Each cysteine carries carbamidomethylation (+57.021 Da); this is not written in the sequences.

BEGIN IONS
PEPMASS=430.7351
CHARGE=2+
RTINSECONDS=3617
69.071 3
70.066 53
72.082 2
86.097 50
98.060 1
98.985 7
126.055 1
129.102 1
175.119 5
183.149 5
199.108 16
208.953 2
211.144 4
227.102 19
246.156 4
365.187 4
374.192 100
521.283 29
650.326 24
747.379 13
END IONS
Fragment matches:
- imm. P, 70.066
- imm. L/I, 86.097
- y1, 175.119
- a2, 183.149
- internal-PE-CO, 199.108
- b2, 211.144
- internal-PE, 227.102
- y2, 246.156
- y6-H2O++, 365.187
- y6++, 374.192
- y4, 521.283
- y5, 650.326
- y6, 747.379
Putative peptide: IPEFQAR
ID confidence: confident
Modifications: none
Formula: C39H61N11O11
Theoretical neutral mass: 859.4552 Da
Matched intensity: 95%
Bonds covered: 5 of 6
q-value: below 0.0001
Source protein: Thioredoxin peroxidase (PA3529, Q9HY81)
Protein's organism: Pseudomonas aeruginosa
Measured neutral mass: 859.456 Da
Order taken from the database: F4-Q5

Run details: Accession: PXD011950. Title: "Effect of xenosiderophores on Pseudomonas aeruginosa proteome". Species of origin: Pseudomonas aeruginosa PAO1. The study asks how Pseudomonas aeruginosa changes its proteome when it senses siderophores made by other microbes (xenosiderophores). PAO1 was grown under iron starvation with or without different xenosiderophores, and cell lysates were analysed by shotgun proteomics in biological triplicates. The sample: strain: PAO1; material: cell lysate; medium: iron-starvation medium. The protease used was trypsin. Tandem mass spectra were obtained on Q Exactive.